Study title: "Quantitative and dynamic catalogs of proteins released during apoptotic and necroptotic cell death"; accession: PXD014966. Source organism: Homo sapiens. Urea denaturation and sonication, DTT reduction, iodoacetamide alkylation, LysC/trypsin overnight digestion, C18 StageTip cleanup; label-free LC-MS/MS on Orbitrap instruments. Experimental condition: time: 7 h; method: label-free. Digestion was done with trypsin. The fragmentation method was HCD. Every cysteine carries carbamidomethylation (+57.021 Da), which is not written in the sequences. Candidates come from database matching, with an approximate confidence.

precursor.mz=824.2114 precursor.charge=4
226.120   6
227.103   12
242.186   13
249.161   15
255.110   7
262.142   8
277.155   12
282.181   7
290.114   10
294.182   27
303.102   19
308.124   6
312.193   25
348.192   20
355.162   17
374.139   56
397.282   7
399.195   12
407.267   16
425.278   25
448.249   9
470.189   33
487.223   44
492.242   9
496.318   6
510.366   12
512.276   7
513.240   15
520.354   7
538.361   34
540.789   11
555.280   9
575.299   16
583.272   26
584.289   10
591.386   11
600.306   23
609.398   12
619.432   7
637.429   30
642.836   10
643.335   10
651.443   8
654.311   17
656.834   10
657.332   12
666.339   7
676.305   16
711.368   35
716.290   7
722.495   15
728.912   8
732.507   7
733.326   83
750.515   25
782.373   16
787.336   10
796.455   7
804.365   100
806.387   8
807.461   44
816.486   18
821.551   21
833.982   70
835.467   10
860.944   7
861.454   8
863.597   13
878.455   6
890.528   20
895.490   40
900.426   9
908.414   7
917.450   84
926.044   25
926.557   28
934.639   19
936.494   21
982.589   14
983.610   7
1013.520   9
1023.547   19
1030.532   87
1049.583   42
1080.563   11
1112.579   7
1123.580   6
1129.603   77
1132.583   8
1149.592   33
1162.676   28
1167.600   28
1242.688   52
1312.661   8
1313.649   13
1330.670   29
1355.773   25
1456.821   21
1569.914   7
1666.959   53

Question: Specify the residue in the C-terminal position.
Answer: Lysine, i.e. K.

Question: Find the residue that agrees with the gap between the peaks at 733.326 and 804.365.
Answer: Spacing 71.039 -> alanine (A), residue mass 71.037.

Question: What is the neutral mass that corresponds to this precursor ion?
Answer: 3292.816 Da, obtained as 4 × (m/z − 1.00728).

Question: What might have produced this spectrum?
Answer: KLPEQDIAQGSYIALPLTLLVLLAGYNHDK
Est. probability: 99%
Competing matches: none

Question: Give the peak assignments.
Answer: {"int. PE": 227.10, "b2": 242.19, "int. YI-CO": 249.16, "y2": 262.14, "int. YI": 277.16, "int. ALP": 282.18, "int. GSY-H2O": 290.11, "int. PLT-H2O": 294.18, "int. GSY": 308.12, "int. PLT": 312.19, "int. YIA": 348.19, "int. PEQ": 355.16, "int. VLLA": 397.28, "y3": 399.20, "int. LPLT": 425.28, "b8++": 448.25, "int. PEQD": 470.19, "b9++": 512.28, "y4": 513.24, "int. PLTLL": 538.36, "b10++": 540.79, "b11-H2O++": 575.30, "int. PEQDI": 583.27, "int. PLTLLV": 637.43, "int. PEQDIA": 654.31, "b12-H2O++": 656.83, "b12-H2O++ isotope": 657.33, "y5": 676.31, "b6": 711.37, "y13++": 728.91, "y6": 733.33, "y7-NH3": 787.34, "y7": 804.37, "y15++": 833.98, "b8-NH3": 878.46, "y16++": 890.53, "b8": 895.49, "y8-NH3": 900.43, "y8": 917.45, "y17++": 926.04, "y18++": 982.59, "b9": 1023.55, "y9": 1030.53, "b10": 1080.56, "y10-NH3": 1112.58, "y10": 1129.60, "b11-H2O": 1149.59, "b11": 1167.60, "y11": 1242.69, "b12-H2O": 1312.66, "b12-NH3": 1313.65, "b12": 1330.67, "y12": 1355.77, "y13": 1456.82, "y14": 1569.91, "y15": 1666.96}

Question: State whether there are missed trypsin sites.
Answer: 1 missed, following K1.

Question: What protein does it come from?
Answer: BOS complex subunit NOMO1 (NOMO1, Q15155), residues 1150 to 1179 (not unique: other genes encoding it, 2).